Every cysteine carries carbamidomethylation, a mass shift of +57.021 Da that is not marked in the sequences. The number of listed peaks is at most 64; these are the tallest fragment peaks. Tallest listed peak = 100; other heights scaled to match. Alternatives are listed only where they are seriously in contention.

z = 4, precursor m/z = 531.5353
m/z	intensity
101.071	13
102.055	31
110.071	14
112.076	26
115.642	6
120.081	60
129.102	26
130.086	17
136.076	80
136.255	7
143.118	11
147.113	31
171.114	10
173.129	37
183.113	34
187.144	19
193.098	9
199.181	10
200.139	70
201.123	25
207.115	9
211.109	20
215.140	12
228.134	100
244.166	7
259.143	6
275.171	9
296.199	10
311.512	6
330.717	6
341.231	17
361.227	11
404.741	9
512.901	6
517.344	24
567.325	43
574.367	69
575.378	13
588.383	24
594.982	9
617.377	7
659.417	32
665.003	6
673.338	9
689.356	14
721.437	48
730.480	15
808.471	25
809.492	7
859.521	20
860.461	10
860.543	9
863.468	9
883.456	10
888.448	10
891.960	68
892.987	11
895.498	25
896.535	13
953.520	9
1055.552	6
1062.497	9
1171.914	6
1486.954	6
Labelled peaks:
| m/z | ion |
|---|---|
| 147.113 | y1 +K |
| 517.344 | y4 +TLR |
| 574.367 | y5 +G |
| 721.437 | y6 +F |
| 361.227 | y6²⁺ |
| 808.471 | y7 +S |
| 404.741 | y7²⁺ |
| 895.498 | y8 +S |
| 891.960 | y17²⁺ |
| 594.982 | y17³⁺ |
| 228.134 | b2 +LN |
| 129.102 | y1-H2O |
| 130.086 | y1-NH3 |
| 883.456 | y17-NH3²⁺ |
| 211.109 | b2-NH3 |
| 200.139 | a2 |
| 143.118 | internal-LG-CO |
| 171.114 | internal-LG |
| 187.144 | internal-TL-CO |
| 215.140 | internal-TL |
| 101.071 | imm(Q) |
| 102.055 | imm(E) |
| 120.081 | imm(F) |
Candidate sequences:
#1 LNLGGSSRVESQSSFGTLRK: 0.90
Modifications: none
Chemical formula: C89H151N29O31
Bond coverage: 8 of 19
Order not fixed by the main ion series: L1-N2, G4-Q12, T17-R19

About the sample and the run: Sample origin: Homo sapiens. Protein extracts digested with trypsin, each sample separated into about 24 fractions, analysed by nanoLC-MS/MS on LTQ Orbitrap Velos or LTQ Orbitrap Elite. For digestion, trypsin was used. The fragments were produced by HCD.